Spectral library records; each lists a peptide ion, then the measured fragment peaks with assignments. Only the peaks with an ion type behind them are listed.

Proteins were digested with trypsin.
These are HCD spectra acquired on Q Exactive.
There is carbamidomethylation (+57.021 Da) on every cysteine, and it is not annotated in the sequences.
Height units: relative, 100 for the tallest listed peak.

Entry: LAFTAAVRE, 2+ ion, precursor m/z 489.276
72.08, 24 imm V
74.06, 4 imm T
84.04, 3 imm E-H2O
86.10, 100 imm L/I
120.08, 56 imm F
157.13, 44 a(2)
171.11, 1 internal AV
185.13, 37 b(2)
221.13, 12 internal FT-CO
231.11, 4 internal FT-H2O
249.12, 9 internal FT
287.14, 1 y(2)-NH3
304.16, 3 y(2)
332.20, 3 b(3)
388.21, 10 y(7)-H2O²⁺
397.21, 1 y(7)²⁺
403.23, 4 y(3)
423.73, 3 y(8)-H2O²⁺
474.27, 20 y(4)
545.30, 44 y(5)
646.35, 42 y(6)
775.41, 3 y(7)-H2O
793.42, 41 y(7)
864.46, 14 y(8)
Confidence: high, 99%

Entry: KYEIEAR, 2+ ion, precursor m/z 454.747
84.05, 18 imm E-H2O
84.08, 100 imm K-NH3
86.10, 62 imm L/I
101.11, 7 a(1)
102.06, 15 imm E
112.09, 8 imm R-NH3
136.08, 16 imm Y
158.09, 7 y(1)-NH3
175.12, 30 y(1)
246.16, 21 y(2)
274.15, 6 b(2)-H2O
358.17, 6 y(3)-NH3
375.20, 8 y(3)
446.23, 14 precursor-NH3²⁺
488.28, 15 y(4)
599.31, 6 y(5)-H2O
617.32, 41 y(5)
780.39, 41 y(6)
Confidence: high, 99%

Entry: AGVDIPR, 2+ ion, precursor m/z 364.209
70.07, 7 imm P
72.08, 100 imm V
86.10, 67 imm L/I
101.07, 8 a(2)
112.09, 1 imm R-NH3
129.07, 13 b(2)
129.10, 17 internal GV-CO
157.10, 6 internal GV
175.12, 16 y(1)
187.11, 2 internal VD-CO
215.10, 2 internal VD
228.13, 4 b(3)
255.14, 13 y(2)-NH3
272.12, 2 internal GVD
272.17, 23 y(2)
300.18, 2 y(5)²⁺
343.16, 2 b(4)
368.23, 2 y(3)-NH3
385.26, 45 y(3)
500.28, 74 y(4)
599.35, 13 y(5)
656.37, 20 y(6)
Confidence: fairly high, 95%
Competing matches: AGVDLPR, very low, 5%

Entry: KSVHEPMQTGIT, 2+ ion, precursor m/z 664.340
101.07, 10 imm Q
110.07, 8 imm H
120.07, 13 y(1)
143.12, 13 internal GI-CO
171.11, 11 internal GI
230.11, 5 internal QT
233.15, 11 y(2)
267.11, 6 internal HE
272.16, 19 y(3)-H2O
357.16, 8 internal PMQ
452.26, 14 b(4)
453.21, 5 internal SVHE
460.22, 6 b(8)-H2O²⁺
469.23, 16 b(8)²⁺
510.75, 13 b(9)-H2O²⁺
515.23, 5 internal PMQTG
519.75, 16 b(9)²⁺
539.26, 59 b(10)-H2O²⁺
548.27, 100 b(10)²⁺
563.30, 7 b(5)-H2O
581.30, 38 b(5)
595.80, 9 b(11)-H2O²⁺
604.81, 44 b(11)²⁺
628.31, 8 internal PMQTGI
655.33, 14 precursor-H2O²⁺
747.37, 14 y(7)
809.39, 12 b(7)
937.46, 21 b(8)
1078.49, 6 b(10)-NH3
1095.52, 54 b(10)
Confidence: high, 99%